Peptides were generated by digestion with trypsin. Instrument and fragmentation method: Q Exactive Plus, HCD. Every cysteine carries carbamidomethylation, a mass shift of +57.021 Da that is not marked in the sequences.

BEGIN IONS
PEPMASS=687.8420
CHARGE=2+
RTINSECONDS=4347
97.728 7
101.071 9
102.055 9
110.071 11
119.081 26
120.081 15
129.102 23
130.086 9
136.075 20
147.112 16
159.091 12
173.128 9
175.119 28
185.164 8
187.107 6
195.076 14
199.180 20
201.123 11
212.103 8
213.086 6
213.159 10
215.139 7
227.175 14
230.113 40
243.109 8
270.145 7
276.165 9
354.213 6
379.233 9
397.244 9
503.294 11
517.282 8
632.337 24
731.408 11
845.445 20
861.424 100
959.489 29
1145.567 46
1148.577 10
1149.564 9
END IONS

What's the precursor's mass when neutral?
With 1.00728 as the proton mass, (m/z − 1.00728) × 2 = 1373.669 Da.

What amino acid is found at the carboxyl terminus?
The residue is arginine (R).

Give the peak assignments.
m/z 101.071: imm(Q)
m/z 102.055: imm(E)
m/z 159.091: imm(W)
m/z 175.119: y1+
m/z 212.103: b2-H2O+
m/z 213.086: b2-NH3+
m/z 230.113: b2+
m/z 276.165: y2+
m/z 503.294: y4+
m/z 632.337: y5+
m/z 731.408: y6+
m/z 845.445: y7+
m/z 959.489: y8+
m/z 1145.567: y9+

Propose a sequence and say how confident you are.
TQWNNVENLTR [near certain, 99%]

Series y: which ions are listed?
y1, y2, y4, y5, y6, y7, y8 and y9.